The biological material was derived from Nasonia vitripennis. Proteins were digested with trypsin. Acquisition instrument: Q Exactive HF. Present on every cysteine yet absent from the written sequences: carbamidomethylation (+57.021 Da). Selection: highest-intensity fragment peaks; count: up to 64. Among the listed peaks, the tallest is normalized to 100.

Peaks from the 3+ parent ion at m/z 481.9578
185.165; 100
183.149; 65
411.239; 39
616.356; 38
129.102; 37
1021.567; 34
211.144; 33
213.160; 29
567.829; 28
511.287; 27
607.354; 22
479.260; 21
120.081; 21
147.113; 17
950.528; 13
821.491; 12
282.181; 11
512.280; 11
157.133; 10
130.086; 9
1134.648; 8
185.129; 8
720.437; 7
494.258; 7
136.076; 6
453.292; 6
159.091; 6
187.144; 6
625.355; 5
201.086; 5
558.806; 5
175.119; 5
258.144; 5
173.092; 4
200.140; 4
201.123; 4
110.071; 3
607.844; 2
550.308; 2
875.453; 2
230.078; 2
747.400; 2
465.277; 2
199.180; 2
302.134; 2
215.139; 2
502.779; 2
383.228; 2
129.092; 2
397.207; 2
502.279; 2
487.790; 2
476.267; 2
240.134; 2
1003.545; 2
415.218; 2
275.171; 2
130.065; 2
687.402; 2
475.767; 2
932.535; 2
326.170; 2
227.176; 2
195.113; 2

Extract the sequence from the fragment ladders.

Precursor m/z 481.9578, charge 3+, neutral mass 1442.852 Da.

y series from the C-terminal end, starting value H2O + H+ (19.018):
y1 147.113: +128.095 = K
y2 275.171: +128.058 = Q
y4 479.260: +204.089 = a gap (could be F + G, in either order)
y5 607.354: +128.094 = K
y6 720.437: +113.083 = L/I
y7 821.491: +101.054 = T
y8 950.528: +129.037 = E
y9 1021.567: +71.039 = A
y10 1134.648: +113.081 = L/I
The whole peptide (MH+) lies 309.21 above the last y ion, matching residues not identified by this step

Result: <gap 309.21>LAETLK<gap 204.089>QK, incomplete where a mass is shown. L = Leu or Ile.

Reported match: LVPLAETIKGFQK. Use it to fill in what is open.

Gap 309.21 -> LVP (309.205)
Gap 204.089 -> GF (204.090)
Calculated mass 1442.850 Da; observed 1442.852 Da.

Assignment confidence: high, 99%
Explained peaks:
  147.113 y1
  275.171 y2
  479.260 y4
  240.134 y4++
  607.354 y5
  720.437 y6
  821.491 y7
  950.528 y8
  475.767 y8++
  1021.567 y9
  511.287 y9++
  1134.648 y10
  567.829 y10++
  616.356 y11++
  411.239 y11+++
  213.160 b2
  129.102 y1-H2O
  130.086 y1-NH3
  258.144 y2-NH3
  502.279 y9-H2O++
  607.844 y11-NH3++
  185.165 a2
  157.133 internal-LA-CO
  173.092 internal-AE-CO
  183.149 internal-PL-CO
  185.129 internal-LA
  187.144 internal-TI-CO
  201.086 internal-AE
  211.144 internal-PL
  215.139 internal-TI
  282.181 internal-PLA
  302.134 internal-AET
  415.218 internal-LAET
  625.355 internal-PLAETI
  120.081 imm F
  476.267 y8++ M+1
  502.779 y9-H2O++ M+1